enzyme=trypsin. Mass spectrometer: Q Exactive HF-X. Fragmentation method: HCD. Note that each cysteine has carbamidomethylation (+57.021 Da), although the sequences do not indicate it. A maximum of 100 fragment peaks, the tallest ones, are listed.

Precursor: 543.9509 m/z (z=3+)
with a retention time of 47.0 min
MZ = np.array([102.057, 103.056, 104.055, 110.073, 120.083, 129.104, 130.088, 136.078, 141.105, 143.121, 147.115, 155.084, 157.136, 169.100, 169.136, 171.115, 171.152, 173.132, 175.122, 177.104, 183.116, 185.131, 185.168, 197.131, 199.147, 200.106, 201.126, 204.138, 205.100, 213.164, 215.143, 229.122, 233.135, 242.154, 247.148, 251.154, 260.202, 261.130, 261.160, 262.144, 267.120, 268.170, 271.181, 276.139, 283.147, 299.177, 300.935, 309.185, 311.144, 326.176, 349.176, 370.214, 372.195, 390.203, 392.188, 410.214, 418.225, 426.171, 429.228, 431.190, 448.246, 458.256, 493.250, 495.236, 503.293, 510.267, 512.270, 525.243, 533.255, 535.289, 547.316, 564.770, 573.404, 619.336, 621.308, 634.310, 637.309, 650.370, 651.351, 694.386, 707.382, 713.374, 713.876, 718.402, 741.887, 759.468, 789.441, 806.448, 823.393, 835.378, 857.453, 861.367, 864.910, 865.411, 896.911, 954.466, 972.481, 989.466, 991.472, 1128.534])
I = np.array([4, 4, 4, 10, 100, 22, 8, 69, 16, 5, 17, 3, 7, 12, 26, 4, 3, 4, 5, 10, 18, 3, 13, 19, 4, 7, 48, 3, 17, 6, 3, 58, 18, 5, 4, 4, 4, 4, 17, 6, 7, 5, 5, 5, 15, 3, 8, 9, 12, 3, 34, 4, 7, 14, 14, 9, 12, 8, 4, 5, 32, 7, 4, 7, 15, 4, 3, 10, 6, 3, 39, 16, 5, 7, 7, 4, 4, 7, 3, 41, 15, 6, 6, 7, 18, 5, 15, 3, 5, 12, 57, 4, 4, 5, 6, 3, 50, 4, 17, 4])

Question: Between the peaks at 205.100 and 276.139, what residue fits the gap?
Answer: With a residue mass of 71.037, alanine (A) matches the gap of 71.039.

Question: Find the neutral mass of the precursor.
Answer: By the relation M = (m/z − 1.00728) × 3, M is 1628.831 Da.

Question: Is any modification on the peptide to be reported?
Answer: No.

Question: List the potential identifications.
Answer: FGAILHGVGGSTDGWR [confident, 99%]

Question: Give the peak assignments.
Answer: 110.07 H immonium, 120.08 F immonium, 175.12 y(1)+, 177.10 a(2)+, 205.10 b(2)+, 276.14 b(3)+, 418.23 y(3)+, 533.26 y(4)+, 564.77 y(11)++, 621.31 y(12)++, 634.31 y(5)+, 713.37 y(14)++, 713.88 y(14)++ M+1, 741.89 y(15)++, 835.38 y(8)+, 991.47 y(10)+, 1128.53 y(11)+
Probable co-eluting peptide: IDYFVVSDK (2+, m/z 543.29): 147.12 y(1)+, 229.12 b(2)+, 262.14 y(2)+, 349.18 y(3)+, 392.19 b(3)+, 448.25 y(4)+, 547.32 y(5)+, 694.39 y(6)+, 857.45 y(7)+, 972.48 y(8)+